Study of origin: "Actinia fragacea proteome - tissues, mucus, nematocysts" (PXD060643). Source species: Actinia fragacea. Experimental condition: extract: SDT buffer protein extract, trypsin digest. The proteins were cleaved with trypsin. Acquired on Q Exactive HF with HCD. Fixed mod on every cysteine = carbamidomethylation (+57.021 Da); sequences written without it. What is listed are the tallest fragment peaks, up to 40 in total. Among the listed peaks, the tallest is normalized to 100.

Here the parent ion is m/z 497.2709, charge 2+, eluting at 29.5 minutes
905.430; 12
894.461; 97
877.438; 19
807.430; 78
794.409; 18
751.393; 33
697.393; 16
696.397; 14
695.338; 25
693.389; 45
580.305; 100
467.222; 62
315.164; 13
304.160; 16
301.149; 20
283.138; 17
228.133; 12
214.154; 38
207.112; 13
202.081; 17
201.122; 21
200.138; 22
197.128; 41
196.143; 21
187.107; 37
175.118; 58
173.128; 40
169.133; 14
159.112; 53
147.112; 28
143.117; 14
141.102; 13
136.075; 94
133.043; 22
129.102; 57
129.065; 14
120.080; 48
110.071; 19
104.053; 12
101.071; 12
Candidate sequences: {"VSNLLYER": "99%"}
Elemental formula: C44H72N12O14; Error: -1.9 ppm; Intensity explained: 58%; Cleavages seen: 7 of 7; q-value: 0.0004; From protein: Proteasome subunit beta (LOC116295665, A0A6P8HVM2); Protein positions: 91-98; Residues the ladder does not order: none
Matched peaks: y1 = 175.118, y2 = 304.160, y3 = 467.222, y4 = 580.305, y5 = 693.389, y6 = 807.430, y7 = 894.461, b2 = 187.107, b3 = 301.149, y7-17 = 877.438, b3-18 = 283.138, a2 = 159.112, int. NL-28 = 200.138, int. SN = 202.081, int. NL = 228.133, int. SNL = 315.164, imm. Y = 136.075